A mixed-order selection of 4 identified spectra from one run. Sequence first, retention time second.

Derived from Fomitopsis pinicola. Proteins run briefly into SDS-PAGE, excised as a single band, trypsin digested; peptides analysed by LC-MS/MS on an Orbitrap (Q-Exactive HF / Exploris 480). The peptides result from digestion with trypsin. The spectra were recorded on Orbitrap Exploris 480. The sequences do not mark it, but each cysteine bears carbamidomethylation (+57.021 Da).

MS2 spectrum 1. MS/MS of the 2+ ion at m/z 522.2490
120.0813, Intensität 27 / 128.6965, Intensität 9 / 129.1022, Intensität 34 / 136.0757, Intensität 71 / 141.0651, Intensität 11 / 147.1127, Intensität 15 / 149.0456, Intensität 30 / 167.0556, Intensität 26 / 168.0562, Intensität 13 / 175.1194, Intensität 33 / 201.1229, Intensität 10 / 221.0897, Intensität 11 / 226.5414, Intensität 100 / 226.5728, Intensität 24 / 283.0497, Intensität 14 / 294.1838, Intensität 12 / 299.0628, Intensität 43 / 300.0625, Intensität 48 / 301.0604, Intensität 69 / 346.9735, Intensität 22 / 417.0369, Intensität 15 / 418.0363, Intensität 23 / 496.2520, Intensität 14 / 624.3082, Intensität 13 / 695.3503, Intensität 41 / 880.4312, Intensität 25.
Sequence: YGQAQSAYR
Confidence: confident, 99%
Assigned peaks: 136.0757 (Imm-Y), 695.3503 (y_6+), 175.1194 (y_1+), 880.4312 (y_8+), 496.2520 (y_4+), 624.3082 (y_5+), 221.0897 (b_2+)
RT (min): 14.0

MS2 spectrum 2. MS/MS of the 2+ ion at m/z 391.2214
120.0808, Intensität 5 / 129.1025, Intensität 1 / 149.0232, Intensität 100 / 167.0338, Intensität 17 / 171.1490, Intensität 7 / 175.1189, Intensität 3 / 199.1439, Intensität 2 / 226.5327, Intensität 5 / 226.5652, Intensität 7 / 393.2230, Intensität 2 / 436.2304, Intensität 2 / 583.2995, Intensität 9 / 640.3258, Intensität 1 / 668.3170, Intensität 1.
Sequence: VVFGFGR
Confidence: confident, 98%
Assigned peaks: 583.2995 (y_5+), 171.1490 (a_2+), 120.0808 (Imm-F), 175.1189 (y_1+), 436.2304 (y_4+), 199.1439 (b_2+)
RT (min): 52.6

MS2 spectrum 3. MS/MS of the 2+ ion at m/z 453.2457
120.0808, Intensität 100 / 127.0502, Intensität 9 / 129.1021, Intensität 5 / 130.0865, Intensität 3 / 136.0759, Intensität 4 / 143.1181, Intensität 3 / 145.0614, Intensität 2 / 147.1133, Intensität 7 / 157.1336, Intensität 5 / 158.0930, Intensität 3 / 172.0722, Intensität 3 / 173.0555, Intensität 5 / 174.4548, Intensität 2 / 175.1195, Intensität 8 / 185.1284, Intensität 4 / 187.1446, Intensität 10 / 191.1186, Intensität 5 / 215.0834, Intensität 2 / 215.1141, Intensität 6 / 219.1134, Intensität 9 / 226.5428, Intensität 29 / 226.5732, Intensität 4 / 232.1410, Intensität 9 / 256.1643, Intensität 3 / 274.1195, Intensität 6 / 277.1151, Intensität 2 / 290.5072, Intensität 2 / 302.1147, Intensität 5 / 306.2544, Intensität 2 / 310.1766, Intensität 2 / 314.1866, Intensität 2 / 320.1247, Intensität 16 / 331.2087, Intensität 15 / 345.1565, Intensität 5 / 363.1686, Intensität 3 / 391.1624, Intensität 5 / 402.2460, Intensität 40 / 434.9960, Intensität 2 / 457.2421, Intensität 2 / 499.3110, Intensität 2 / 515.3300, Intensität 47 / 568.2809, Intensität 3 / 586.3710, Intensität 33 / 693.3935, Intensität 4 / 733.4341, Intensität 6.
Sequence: GDFALAVGR
Confidence: confident, 99%
Assigned peaks: 120.0808 (Imm-F), 515.3300 (y_5+), 402.2460 (y_4+), 586.3710 (y_6+), 320.1247 (b_3+), 331.2087 (y_3+), 219.1134 (FA internal), 232.1410 (y_2+), 175.1195 (y_1+), 215.1141 (y_2-NH3+), 733.4341 (y_7+), 191.1186 (FA-CO internal), 173.0555 (b_2+), 302.1147 (b_3-H2O+), 157.1336 (AL-CO internal), 391.1624 (b_4+), 185.1284 (AL internal), 256.1643 (ALA internal), 363.1686 (a_4+), 158.0930 (y_1-NH3+), 314.1866 (y_3-NH3+), 145.0614 (a_2+)
RT (min): 47.4

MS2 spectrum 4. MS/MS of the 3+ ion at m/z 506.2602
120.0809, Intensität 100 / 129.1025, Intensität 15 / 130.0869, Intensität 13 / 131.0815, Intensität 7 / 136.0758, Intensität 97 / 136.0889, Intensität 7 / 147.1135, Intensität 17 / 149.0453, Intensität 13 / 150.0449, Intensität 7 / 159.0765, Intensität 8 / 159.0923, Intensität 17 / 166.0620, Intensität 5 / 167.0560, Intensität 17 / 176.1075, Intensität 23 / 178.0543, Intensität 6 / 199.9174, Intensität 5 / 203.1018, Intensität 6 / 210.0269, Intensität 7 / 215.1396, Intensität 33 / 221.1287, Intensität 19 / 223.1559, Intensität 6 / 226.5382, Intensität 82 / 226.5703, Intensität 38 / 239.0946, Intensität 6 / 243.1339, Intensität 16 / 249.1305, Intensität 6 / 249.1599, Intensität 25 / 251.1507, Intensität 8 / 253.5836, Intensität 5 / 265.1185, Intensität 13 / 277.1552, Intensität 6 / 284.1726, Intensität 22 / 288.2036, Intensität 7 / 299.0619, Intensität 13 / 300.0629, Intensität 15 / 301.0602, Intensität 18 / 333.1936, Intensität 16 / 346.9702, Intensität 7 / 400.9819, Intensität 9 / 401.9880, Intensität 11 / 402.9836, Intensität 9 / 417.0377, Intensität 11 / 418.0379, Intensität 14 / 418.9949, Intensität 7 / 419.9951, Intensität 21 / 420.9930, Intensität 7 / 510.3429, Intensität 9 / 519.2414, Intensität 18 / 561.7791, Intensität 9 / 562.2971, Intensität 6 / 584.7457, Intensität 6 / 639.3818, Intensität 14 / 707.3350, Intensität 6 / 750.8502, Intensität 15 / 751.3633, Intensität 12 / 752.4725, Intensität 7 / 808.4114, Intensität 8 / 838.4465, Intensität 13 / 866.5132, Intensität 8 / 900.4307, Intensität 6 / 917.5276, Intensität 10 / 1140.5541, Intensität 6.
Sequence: FTEDGTNLELLHK
Confidence: confident, 99%
Assigned peaks: 120.0809 (Imm-F), 284.1726 (y_2+), 221.1287 (a_2+), 147.1135 (y_1+), 129.1025 (y_1-H2O+), 639.3818 (y_5+), 130.0869 (y_1-NH3+), 510.3429 (y_4+), 866.5132 (y_7+), 752.4725 (y_6+)
RT (min): 48.4